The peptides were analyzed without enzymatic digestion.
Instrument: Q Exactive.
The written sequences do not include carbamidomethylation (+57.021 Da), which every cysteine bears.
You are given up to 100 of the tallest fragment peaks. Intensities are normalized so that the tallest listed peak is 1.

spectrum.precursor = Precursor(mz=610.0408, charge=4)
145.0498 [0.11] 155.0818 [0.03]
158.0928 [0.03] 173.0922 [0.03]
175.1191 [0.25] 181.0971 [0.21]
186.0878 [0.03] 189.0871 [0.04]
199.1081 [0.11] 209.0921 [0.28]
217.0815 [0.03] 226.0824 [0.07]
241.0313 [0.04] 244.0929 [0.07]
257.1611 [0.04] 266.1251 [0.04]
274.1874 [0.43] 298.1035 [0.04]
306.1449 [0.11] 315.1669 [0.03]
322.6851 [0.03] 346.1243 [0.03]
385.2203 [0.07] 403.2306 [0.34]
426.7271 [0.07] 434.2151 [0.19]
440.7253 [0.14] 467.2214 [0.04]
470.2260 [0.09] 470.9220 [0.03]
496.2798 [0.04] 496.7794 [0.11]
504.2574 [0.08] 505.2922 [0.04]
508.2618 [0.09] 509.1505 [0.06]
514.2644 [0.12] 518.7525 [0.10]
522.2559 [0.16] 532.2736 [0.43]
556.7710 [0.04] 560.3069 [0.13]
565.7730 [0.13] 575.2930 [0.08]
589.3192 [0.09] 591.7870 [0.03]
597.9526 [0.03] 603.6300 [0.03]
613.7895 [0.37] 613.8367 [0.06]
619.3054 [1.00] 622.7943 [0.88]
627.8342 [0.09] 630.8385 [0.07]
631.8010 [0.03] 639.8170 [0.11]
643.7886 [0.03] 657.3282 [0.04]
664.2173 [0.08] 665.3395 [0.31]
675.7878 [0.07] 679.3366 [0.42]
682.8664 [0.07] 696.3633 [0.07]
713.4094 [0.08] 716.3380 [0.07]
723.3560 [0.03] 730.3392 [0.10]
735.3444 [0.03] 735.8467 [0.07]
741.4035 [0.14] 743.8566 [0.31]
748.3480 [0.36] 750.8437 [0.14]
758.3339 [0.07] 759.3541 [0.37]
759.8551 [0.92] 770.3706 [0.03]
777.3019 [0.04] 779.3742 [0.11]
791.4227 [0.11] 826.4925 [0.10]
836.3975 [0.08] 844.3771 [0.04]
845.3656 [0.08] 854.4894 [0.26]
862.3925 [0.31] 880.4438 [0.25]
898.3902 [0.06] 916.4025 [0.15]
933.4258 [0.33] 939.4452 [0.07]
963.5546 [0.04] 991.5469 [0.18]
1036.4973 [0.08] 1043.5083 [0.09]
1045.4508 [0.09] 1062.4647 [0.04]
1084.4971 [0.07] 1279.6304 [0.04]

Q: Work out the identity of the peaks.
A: 158.0928: y1-NH3, 175.1191: y1, 186.0878: internal-AN, 189.0871: internal-ES-CO, 199.1081: a2, 209.0921: b2-H2O, 217.0815: internal-ES, 226.0824: internal-NE-H2O, 244.0929: internal-NE, 257.1611: y2-NH3, 274.1874: y2, 306.1449: b3-H2O, 315.1669: internal-SNI, 346.1243: internal-ESE, 385.2203: y3-H2O, 403.2306: y3, 440.7253: b8-H2O^2, 467.2214: y8^2, 514.2644: y4-H2O, 522.2559: b9-H2O^2, 532.2736: y4, 565.7730: b10-H2O^2, 619.3054: y5, 622.7943: b11-H2O^2, 631.8010: b11^2, 679.3366: b12-H2O^2, 730.3392: y6-H2O, 743.8566: b13-H2O^2, 748.3480: y6, 779.3742: b14-H2O^2, 836.3975: b15-H2O^2, 844.3771: y7-H2O, 845.3656: y7-NH3, 862.3925: y7, 880.4438: b8-H2O, 916.4025: y8-NH3, 933.4258: y8, 1043.5083: b9-H2O, 1045.4508: y9-NH3, 1062.4647: y9

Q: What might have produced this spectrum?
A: EPPPPRSHYSNIEANESEEVR
Probability correct: 99%
Other contenders: none in contention

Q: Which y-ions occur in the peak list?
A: y1, y2, y3, y4, y5, y6, y7, y8 and y9.

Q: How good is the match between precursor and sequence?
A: Calculation gives m/z 610.0399, hence an error of +1.4 ppm.